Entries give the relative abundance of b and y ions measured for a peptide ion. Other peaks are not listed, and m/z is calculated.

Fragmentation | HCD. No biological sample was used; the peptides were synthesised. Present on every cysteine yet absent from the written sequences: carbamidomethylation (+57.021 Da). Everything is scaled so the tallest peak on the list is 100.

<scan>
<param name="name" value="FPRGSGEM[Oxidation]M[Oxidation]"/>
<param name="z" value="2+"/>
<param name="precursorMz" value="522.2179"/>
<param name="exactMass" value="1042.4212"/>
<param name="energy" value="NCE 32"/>
<mz_array>166.053 313.089 366.177 401.230 439.695 448.684 545.283 602.305 731.347 799.307 878.383 896.360</mz_array>
<intensity_array>100 29 10 6 21 13 5 9 99 5 44 13</intensity_array>
<assignment>"y1" "y2" "b7 2+" "b3" "b8 2+" "y8 2+" "b5" "b6" "b7" "y7" "b8" "y8"</assignment>
</scan>

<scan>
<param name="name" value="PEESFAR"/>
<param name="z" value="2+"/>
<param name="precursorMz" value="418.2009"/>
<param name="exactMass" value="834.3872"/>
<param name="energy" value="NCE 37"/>
<mz_array>175.119 227.103 246.156 356.145 393.224 443.177 480.257 609.299 738.342</mz_array>
<intensity_array>54 29 12 5 12 1 56 77 100</intensity_array>
<assignment>"y1" "b2" "y2" "b3" "y3" "b4" "y4" "y5" "y6"</assignment>
</scan>

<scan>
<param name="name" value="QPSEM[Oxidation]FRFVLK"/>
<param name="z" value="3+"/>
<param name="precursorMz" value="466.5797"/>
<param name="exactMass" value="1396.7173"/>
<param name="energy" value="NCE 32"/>
<mz_array>147.113 260.197 331.721 359.265 405.255 478.773 506.334 543.294 586.810 626.313 635.337 662.435 809.503 956.539</mz_array>
<intensity_array>100 40 7 4 18 32 6 29 96 18 6 2 6 4</intensity_array>
<assignment>"y1" "y2" "y5 2+" "y3" "y6 2+" "y7 2+" "y4" "y8 2+" "y9 2+" "b10 2+" "y10 2+" "y5" "y6" "y7"</assignment>
</scan>